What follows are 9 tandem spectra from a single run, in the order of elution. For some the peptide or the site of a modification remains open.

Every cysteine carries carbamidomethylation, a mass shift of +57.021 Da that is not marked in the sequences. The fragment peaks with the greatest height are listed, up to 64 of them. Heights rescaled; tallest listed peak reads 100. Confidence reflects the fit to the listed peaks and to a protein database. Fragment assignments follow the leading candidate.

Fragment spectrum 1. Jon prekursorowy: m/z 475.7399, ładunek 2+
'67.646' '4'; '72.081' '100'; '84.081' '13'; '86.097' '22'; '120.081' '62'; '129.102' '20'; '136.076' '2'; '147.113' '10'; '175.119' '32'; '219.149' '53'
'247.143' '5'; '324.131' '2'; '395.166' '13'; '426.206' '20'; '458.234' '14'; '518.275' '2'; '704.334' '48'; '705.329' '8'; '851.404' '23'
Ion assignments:
147.113: y1+
518.275: y4+
704.334: y6+
851.404: y7+
426.206: y7++
247.143: b2+
129.102: y1-H2O+
219.149: a2+
324.131: int GEH
395.166: int GEHA
72.081: immonium V
84.081: immonium K-NH3
120.081: immonium F
136.076: immonium Y
Match: VFGEHAYK
Probability: 0.75

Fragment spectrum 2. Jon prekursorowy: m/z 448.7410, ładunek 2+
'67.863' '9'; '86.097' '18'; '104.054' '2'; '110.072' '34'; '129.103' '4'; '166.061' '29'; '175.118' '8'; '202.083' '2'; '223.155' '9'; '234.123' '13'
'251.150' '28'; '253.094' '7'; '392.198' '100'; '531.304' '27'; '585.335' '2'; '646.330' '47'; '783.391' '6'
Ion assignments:
175.118: y1+
531.304: y4+
646.330: y5+
783.391: y6+
392.198: y6++
251.150: b2+
223.155: a2+
253.094: int HD
86.097: immonium L/I
110.072: immonium H
Match: IHDGLWR
Probability: 0.85
Error: +1.1 ppm

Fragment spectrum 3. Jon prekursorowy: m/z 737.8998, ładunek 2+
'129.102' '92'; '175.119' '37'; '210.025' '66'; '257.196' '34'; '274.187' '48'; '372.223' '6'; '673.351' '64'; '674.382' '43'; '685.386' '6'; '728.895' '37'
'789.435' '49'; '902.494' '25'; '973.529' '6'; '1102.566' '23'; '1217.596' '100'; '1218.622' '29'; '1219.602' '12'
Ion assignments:
175.119: y1+
274.187: y2+
674.382: y6+
902.494: y8+
973.529: y9+
1102.566: y10+
1217.596: y11+
673.351: y12++
257.196: b2+
372.223: b3+
685.386: b6+
Match: KKDEALDTLGEVR isolated at M+1
Probability: 0.90

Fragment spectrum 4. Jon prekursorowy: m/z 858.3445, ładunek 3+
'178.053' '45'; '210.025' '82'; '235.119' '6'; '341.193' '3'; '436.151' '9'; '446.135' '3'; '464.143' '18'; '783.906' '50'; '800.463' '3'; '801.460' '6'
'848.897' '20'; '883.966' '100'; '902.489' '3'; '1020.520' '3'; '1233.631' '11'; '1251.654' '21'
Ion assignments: no assignments
Match: no peptide assigned

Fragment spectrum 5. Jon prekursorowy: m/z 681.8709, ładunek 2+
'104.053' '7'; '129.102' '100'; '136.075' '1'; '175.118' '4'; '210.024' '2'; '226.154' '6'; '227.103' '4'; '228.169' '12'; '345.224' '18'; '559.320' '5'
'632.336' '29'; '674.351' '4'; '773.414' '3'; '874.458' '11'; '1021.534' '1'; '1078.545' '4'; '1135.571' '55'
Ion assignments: no assignments
Match: no peptide assigned

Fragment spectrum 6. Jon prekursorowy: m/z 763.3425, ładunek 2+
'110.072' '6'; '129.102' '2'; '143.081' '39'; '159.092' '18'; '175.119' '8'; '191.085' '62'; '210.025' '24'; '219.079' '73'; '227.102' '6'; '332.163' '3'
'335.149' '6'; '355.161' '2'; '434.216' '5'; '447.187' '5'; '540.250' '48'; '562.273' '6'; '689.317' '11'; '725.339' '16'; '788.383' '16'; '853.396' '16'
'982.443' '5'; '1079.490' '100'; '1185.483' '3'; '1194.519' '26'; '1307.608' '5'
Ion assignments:
175.119: y1+
335.149: y2+
434.216: y3+
562.273: y4+
725.339: y5+
853.396: y6+
982.443: y7+
1079.490: y8+
540.250: y8++
1194.519: y9+
1307.608: y10+
219.079: b2+
332.163: b3+
447.187: b4+
191.085: a2+
227.102: int PE
355.161: int PEQ
Match: SMLDPEQYQVCR
Probability: 0.85
Other candidates: AM[+15.9949]LDPEQYQVCR (prob. 0.10)
Error: +0.2 ppm

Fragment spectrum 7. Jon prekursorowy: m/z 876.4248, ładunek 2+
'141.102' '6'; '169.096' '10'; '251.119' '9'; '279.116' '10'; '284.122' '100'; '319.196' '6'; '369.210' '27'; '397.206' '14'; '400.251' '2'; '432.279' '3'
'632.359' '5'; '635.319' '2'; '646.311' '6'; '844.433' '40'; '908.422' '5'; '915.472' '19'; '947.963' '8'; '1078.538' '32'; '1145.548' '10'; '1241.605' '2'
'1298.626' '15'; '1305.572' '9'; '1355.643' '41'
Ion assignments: no assignments
Match: no reliable match

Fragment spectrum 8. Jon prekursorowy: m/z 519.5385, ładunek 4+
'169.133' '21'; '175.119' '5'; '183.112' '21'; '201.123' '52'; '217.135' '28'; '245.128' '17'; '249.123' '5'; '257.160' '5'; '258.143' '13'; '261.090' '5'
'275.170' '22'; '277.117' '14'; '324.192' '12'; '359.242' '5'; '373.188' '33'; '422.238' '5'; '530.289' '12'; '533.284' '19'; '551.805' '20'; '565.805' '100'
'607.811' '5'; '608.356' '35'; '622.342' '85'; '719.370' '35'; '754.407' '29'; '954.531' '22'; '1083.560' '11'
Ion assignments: no assignments
Match: not identified

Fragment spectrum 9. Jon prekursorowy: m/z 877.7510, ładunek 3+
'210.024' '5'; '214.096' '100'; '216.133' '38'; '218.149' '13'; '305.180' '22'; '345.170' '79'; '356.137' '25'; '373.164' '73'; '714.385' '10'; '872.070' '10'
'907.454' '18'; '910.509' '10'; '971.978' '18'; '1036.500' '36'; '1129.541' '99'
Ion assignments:
218.149: y2+
305.180: y3+
910.509: y9+
907.454: y17++
971.978: y18++
1036.500: y19++
1129.541: y20++
373.164: b2+
345.170: a2+
216.133: int SK
Match: WWWEESTQKECGLHAGNLISKA isolated at M+1
Probability: 0.75

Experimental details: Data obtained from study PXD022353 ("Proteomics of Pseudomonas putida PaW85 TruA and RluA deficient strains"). The specimen is from Pseudomonas putida KT2440. Conditions of this sample: strain: PaW85 (KT2440 isogenic); material: whole cells; genotype: wild type; medium: M9 glucose + casamino acids; time: mid-log phase. Cleaved with trypsin. The mass spectrometer used for acquisition was LTQ Orbitrap XL.